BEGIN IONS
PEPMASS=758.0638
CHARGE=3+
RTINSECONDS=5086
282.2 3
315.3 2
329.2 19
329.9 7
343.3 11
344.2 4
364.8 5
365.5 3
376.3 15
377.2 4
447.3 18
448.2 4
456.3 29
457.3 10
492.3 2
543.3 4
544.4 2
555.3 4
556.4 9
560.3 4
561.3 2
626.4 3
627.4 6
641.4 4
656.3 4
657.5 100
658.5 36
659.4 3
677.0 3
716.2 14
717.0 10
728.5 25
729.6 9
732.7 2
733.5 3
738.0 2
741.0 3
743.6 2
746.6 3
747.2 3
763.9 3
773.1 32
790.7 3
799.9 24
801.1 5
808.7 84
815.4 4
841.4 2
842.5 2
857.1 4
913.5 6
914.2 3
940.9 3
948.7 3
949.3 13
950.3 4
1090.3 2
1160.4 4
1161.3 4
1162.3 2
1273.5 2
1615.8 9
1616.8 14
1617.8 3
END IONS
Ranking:
1. [TMT6plex]-IISNASC[Trioxidation]TTNC[Methylthio]LAPLAK[TMT6plex], 0.60
Precursor neutral mass: 2271.170 Da
Matched peaks: a1 (315.3) | y4 2+ or b4 2+ (329.2) | b1 (343.3) | y1 (376.3) | y1 iso1 (377.2) | y2 (447.3) | y2 iso1 (448.2) | b2 (456.3) | b2 iso1 (457.3) | y3 (560.3) | y3 iso1 (561.3) | y4 or b4 (657.5) | b11 2+ (716.2) | y5 (728.5) | y12 2+ or b12 2+ (773.1) | y13 2+ or b13 2+ (808.7) | b6 (815.4) | b15 2+ (913.5) | b16 2+ or b7-NH3 (949.3) | y13 or b13 (1615.8)

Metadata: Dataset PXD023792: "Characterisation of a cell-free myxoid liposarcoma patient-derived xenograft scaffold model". The sample analysed here came from Homo sapiens. The sample: material: decellularised tumour scaffold; clinical group: myxoid liposarcoma. Digestion was done with trypsin. MS/MS on Orbitrap Fusion, fragmentation by CID. The fragment scans are low resolution (about ±0.5 m/z).